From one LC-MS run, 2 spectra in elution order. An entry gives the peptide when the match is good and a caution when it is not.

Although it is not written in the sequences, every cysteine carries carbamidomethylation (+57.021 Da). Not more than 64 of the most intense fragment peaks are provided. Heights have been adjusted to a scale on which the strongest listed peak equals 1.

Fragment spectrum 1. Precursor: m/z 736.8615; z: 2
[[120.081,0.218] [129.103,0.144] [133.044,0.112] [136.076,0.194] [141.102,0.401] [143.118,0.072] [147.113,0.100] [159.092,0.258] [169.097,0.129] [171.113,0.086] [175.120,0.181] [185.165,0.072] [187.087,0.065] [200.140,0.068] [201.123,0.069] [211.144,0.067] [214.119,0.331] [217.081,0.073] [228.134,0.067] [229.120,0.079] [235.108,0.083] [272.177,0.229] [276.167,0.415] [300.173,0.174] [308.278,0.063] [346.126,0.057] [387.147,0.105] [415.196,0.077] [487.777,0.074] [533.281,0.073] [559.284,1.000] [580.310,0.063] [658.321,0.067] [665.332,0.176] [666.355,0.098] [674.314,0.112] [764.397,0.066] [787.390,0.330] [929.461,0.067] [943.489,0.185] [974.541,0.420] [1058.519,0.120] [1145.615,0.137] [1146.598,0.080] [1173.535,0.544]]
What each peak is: none
Sequence: no peptide assigned
Neutral mass: 1471.708 Da

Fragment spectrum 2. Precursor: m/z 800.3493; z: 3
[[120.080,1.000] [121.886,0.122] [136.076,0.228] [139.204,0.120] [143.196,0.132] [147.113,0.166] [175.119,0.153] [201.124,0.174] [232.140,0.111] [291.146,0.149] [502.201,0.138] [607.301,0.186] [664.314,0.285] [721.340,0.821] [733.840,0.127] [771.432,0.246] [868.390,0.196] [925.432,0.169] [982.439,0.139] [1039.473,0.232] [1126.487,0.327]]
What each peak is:
y1 +R	175.119
y2 +G	232.140
y7	607.301
y8 +G	664.314
y9 +G	721.340
y10 +F	868.390
y11 +G	925.432
y12 +G	982.439
y13 +G	1039.473
y14 +S	1126.487
Imm-F	120.080
Sequence: GGGFGGGSSFGGGSGFSGGGFGGGGFGGGR
Match probability: 0.90
Error: +6.2 ppm
Matched intensity: 69%
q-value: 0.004
Neutral mass: 2398.026 Da

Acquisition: Sample conditions: organism: Turritopsis sp; material: cyst; treatment: mechanical injury. Proteins were subjected to digestion with trypsin. Fragmentation: HCD; instrument: LTQ Orbitrap.